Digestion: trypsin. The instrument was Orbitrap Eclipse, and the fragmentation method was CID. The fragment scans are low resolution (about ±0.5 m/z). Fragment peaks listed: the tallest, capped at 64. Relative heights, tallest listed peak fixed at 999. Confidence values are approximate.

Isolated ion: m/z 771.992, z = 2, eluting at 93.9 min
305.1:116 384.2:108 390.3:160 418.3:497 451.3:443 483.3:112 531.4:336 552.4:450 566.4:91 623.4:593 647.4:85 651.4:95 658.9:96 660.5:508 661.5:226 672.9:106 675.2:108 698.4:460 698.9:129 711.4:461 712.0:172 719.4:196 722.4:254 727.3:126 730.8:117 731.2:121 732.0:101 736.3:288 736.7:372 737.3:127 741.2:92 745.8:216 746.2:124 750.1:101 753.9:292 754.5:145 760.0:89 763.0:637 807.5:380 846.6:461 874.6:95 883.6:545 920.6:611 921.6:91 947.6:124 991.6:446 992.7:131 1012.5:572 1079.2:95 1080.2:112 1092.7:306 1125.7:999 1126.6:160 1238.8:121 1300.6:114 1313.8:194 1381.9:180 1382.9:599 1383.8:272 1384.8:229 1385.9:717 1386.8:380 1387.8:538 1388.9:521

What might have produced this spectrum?
[TMTpro]-IIEFIATK[TMTpro]
P(correct): 99%

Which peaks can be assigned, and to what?
390.3 is a1 | 418.3 is b1 | 451.3 is y1 | 531.4 is b2 | 552.4 is y2 | 623.4 is y3 | 660.5 is b3 | 661.5 is b3 iso1 | 763.0 is p-H2O^2+ | 807.5 is b4 | 883.6 is y5 | 920.6 is b5 | 921.6 is b5 iso1 | 991.6 is b6 | 992.7 is b6 iso1 | 1012.5 is y6 | 1092.7 is b7 | 1125.7 is y7 | 1126.6 is y7 iso1

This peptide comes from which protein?
YCII-related domain-containing protein (KY5_7083c, A0A291QK68), residues 78 to 85.

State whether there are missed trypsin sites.
Missed cleavages: none.

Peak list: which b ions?
b1, b2, b3, b4, b5, b6 and b7.

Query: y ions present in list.
y1, y2, y3, y5, y6 and y7.